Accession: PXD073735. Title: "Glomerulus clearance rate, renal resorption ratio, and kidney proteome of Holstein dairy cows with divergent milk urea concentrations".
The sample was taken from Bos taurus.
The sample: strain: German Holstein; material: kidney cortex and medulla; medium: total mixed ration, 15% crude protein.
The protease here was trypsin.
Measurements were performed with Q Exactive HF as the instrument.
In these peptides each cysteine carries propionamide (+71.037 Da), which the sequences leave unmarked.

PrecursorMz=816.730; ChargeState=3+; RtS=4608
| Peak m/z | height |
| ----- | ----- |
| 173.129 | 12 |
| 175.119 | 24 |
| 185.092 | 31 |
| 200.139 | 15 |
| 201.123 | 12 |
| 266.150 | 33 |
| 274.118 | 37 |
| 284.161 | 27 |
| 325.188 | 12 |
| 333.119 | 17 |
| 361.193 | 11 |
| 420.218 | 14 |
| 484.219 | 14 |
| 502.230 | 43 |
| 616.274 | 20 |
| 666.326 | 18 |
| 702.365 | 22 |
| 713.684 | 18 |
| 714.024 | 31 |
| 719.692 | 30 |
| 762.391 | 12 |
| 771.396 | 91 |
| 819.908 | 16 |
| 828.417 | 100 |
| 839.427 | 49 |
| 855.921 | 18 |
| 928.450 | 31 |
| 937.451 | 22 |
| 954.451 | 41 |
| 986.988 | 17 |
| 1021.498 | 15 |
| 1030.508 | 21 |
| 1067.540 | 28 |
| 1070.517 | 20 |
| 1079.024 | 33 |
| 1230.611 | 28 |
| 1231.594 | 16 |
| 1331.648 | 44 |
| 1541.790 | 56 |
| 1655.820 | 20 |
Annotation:
175.119  y(1)
185.092  PS internal
266.150  PSV-H2O internal
274.118  b(3)-H2O
284.161  PSV internal
325.188  NPI internal
333.119  W(diox)N internal
361.193  y(2)
420.218  y(6)²⁺
502.230  PSVW(diox) internal
616.274  PSVW(diox)N internal
666.326  y(10)²⁺
702.365  y(5)
719.692  y(17)³⁺
762.391  y(12)-H2O²⁺
771.396  y(12)²⁺
819.908  y(13)-NH3²⁺
828.417  y(13)²⁺
839.427  y(6)
928.450  y(14)-H2O²⁺
937.451  y(14)²⁺
954.451  y(7)
986.988  y(15)²⁺
1021.498  y(16)-H2O²⁺
1030.508  y(16)²⁺
1067.540  y(8)
1070.517  y(17)-NH3²⁺
1079.024  y(17)²⁺
1230.611  y(9)
1331.648  y(10)
1541.790  y(12)
1655.820  y(13)
Leading candidate: GSFPSVW(diox)NPITYLDHNNLWR [0.90]
Mods: dioxidation on W7
Intensity explained: 88%
Backbone bonds with an ion: 14 of 19
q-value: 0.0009
Source protein: Amine oxidase [flavin-containing] B (MAOB, P56560)
Location: 101-120
Measured neutral mass: 2447.168 Da